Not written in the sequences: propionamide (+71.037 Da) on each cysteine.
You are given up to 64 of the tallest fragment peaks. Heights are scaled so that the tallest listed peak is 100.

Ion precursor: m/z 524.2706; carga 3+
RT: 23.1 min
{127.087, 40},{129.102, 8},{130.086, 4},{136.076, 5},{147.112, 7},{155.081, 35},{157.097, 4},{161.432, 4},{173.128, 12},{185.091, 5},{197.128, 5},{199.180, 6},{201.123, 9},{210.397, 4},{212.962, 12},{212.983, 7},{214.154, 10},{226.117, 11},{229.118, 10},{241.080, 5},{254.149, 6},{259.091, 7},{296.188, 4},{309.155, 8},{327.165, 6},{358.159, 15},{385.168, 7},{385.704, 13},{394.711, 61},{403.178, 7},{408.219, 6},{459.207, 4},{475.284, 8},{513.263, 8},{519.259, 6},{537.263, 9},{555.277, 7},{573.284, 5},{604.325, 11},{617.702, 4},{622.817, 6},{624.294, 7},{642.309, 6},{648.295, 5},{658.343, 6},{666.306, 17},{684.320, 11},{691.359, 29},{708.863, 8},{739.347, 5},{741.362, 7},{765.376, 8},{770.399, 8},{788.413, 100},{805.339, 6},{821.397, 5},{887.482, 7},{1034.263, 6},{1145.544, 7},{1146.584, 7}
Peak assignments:
788.413 y7
394.711 y7²⁺
127.087 a2
155.081 b2
691.359 y6
666.306 b7-H2O
358.159 int VEE
385.704 y7-H2O²⁺
173.128 int TV-CO
684.320 b7
226.117 b3
604.325 y5
229.118 int VE
201.123 int TV
537.263 b6-H2O
309.155 b4-H2O
708.863 y13²⁺
475.284 y4
765.376 b8-H2O
129.102 y1-H2O
770.399 y7-H2O
513.263 int PSEAK
555.277 b6
887.482 y8
147.112 y1
385.168 int PSEA
259.091 int EE
622.817 y11²⁺
642.309 int PSEAKE
408.219 b5-H2O
327.165 b4
241.080 int EE-H2O
185.091 int PS
197.128 int VP
573.284 y10²⁺
459.207 int TVEE
157.097 int PS-CO
130.086 y1-NH3
Interpretation: GPATVEEVPSEAKEK
Est. probability: 0.99
Competing matches: none
PTMs: none
Chemical formula: C67H111N17O26
Theoretical neutral mass: 1569.7886 Da
Precursor mass error: +0.9 ppm
Matched intensity: 80%
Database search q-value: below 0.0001
Protein: PDZ domain-containing protein GIPC2 (GIPC2, Q1JQD4)
Organism: Bos taurus
Order not fixed by the main ion series: G1-P2, A12-E14

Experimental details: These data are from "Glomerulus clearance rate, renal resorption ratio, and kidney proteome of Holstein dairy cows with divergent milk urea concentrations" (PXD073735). Taxonomy: Bos taurus. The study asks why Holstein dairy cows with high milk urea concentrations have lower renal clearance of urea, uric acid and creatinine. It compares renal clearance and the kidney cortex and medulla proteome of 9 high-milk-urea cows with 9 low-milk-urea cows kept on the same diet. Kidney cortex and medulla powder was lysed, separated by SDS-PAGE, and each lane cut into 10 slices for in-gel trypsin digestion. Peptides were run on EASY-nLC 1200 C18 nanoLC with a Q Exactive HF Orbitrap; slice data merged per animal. Conditions of this sample: strain: German Holstein; material: kidney cortex and medulla; medium: total mixed ration, 15% crude protein. Protease used: trypsin. Measured on Q Exactive HF.